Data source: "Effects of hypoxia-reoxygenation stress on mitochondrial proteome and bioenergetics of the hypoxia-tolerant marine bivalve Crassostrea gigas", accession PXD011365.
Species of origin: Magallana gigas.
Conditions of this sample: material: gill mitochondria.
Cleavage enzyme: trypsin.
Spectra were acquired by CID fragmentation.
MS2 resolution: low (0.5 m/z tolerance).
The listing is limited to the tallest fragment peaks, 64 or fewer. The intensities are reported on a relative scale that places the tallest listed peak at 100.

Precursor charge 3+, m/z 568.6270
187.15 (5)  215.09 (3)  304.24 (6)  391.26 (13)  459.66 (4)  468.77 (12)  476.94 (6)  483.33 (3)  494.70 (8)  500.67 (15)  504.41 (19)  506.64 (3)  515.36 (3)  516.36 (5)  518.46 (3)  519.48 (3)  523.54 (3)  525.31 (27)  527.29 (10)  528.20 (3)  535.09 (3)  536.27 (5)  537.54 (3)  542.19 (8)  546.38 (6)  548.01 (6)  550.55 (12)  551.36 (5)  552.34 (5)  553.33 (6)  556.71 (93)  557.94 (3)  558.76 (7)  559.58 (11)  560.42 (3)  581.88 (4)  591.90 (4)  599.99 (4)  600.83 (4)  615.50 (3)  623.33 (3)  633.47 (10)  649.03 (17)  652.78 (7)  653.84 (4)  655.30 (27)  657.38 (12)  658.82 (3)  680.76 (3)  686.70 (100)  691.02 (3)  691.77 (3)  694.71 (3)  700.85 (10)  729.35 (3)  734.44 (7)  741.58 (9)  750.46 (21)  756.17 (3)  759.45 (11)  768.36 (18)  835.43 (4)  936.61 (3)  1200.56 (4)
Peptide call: VSPEELLTTTEISER
Conf.: 99%
Modified residues: none
Elemental formula: C72H122N18O29
Calculated monoisotopic mass: 1702.8625 Da
Error: -2.0 ppm
Matched intensity: 36%
Bonds covered: 10 of 14
Taxon: Magallana gigas
Observed mass: 1702.859 Da
Order not shown by the fragments: V1-S2, P3-E5, E14-R15
Peak identities:
mz,ion
655.30,b6+
525.31,y9++
750.46,b7-H2O+ or y13-H2O++
504.41,y4+
768.36,b7+
391.26,y3+
468.77,y8++
657.38,b12++
759.45,y13++
527.29,b10-H2O++
633.47,y5+
700.85,b13++
542.19,b5+
734.44,y6+
304.24,y2+
187.15,b2+
835.43,y7+
581.88,y10++
1200.56,b11+
936.61,y8+